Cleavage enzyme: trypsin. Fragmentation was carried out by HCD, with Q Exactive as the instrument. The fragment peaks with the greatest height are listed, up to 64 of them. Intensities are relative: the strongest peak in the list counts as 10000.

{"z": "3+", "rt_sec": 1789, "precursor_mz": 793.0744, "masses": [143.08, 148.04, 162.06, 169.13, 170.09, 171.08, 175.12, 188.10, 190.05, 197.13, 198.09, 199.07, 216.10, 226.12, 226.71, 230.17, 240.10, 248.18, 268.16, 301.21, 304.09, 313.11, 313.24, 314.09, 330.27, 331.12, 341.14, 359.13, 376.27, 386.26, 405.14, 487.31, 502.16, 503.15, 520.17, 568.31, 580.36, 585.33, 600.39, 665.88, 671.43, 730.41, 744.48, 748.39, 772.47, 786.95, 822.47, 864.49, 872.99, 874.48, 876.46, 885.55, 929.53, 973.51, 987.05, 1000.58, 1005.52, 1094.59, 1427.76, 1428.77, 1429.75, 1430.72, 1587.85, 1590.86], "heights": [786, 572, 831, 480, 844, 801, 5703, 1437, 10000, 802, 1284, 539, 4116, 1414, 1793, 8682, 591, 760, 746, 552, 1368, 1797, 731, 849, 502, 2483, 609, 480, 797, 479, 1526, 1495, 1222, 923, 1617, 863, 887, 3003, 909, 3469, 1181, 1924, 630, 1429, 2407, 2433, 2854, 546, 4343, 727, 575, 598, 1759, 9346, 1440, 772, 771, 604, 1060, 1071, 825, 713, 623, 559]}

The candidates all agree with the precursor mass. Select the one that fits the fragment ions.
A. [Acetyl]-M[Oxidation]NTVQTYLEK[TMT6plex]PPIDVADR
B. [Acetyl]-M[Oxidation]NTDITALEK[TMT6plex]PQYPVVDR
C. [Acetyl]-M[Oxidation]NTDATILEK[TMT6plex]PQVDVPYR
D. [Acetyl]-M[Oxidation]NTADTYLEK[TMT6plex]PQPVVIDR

[Acetyl]-M[Oxidation]NTDITALEK[TMT6plex]PQYPVVDR, listed as B. How many b and y ions does each candidate match? 7 for A, 16 for B, 14 for C and 6 for D.

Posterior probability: 0.99
Interpreted peaks: y1 175.12; y5 585.33; y6 748.39; y8 973.51; y9++ 665.88; y10++ 730.41; y11++ 786.95; y12++ 822.47; y13++ 872.99; y14++ 929.53; y15++ 987.05; y17++ 1094.59; b1 190.05; b2 304.09; b3 405.14; b4 520.17; y5-NH3 568.31; b2-CH4SO 240.10; b3-CH4SO 341.14; b4-H2O 502.16; b4-NH3 503.15; a1 162.06; PV-CO internal 169.13; NT-CO internal 188.10; PV internal 197.13; NT-H2O internal 198.09; NT internal 216.10; PQ internal 226.12; NTD-H2O internal 313.11; NTD internal 331.12; EK[TMT6plex] internal 487.31; LEK[TMT6plex] internal 600.39; ALEK[TMT6plex] internal 671.43; whole tag 230.17